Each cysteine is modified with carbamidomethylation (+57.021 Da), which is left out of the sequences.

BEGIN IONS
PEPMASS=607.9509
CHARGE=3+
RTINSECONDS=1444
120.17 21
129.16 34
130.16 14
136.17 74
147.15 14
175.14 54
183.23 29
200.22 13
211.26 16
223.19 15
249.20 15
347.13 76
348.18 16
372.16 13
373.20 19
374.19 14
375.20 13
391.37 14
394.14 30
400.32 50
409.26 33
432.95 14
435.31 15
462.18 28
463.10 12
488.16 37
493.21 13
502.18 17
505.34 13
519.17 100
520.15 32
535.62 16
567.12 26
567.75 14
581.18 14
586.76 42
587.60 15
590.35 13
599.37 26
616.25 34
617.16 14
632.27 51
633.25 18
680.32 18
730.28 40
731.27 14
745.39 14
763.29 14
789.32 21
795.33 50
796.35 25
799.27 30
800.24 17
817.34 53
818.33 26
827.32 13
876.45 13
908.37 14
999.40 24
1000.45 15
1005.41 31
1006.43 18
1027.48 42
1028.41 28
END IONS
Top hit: RTDDQNSPLYIGN(deam)GDR (0.95)
PTMs: deamidation on N13
Monoisotopic mass: 1820.8289 Da
Error: +1.1 ppm
Matched intensity: 65%
Bonds covered: 12 of 15
Protein: Outer membrane porin C (ompC, Q8XE41)
Residues: 219-234
Neutral mass: 1820.831 Da
Explained peaks:
* 175.14 = y1
* 347.13 = y3
* 462.18 = y4
* 519.17 = y5
* 632.27 = y6
* 795.33 = y7
* 908.37 = y8
* 1005.41 = y9
* 373.20 = b3
* 488.16 = b4
* 616.25 = b5
* 730.28 = b6
* 817.34 = b7
* 409.26 = b7(2+)
* 1027.48 = b9
* 502.18 = y5-NH3
* 799.27 = b7-H2O
* 505.34 = b9-H2O(2+)
* 586.76 = b10-H2O(2+)
* 129.16 = a1
* 789.32 = a7
* 136.17 = imm Y
* 520.15 = y5 13C
* 617.16 = b5 13C
* 633.25 = y6 13C
* 731.27 = b6 13C
* 796.35 = y7 13C
* 800.24 = b7-H2O 13C
* 818.33 = b7 13C
* 1006.43 = y9 13C
* 1028.41 = b9 13C

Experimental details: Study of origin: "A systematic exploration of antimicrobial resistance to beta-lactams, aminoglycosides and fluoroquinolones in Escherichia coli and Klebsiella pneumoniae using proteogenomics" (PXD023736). Sample organism: Escherichia coli. Clinical Escherichia coli and Klebsiella pneumoniae isolates were profiled by whole genome sequencing, broth microdilution susceptibility testing and shotgun proteomics to see which antimicrobial resistance proteins can be detected by LC-MS/MS and explain resistance to beta-lactams, aminoglycosides and fluoroquinolones. Protein abundances, including porins, were compared between resistant and susceptible isolates. Cleaved with trypsin. The fragmentation method was HCD, and the measurements were made on Orbitrap Fusion Lumos. MS2 resolution: low (0.5 m/z tolerance).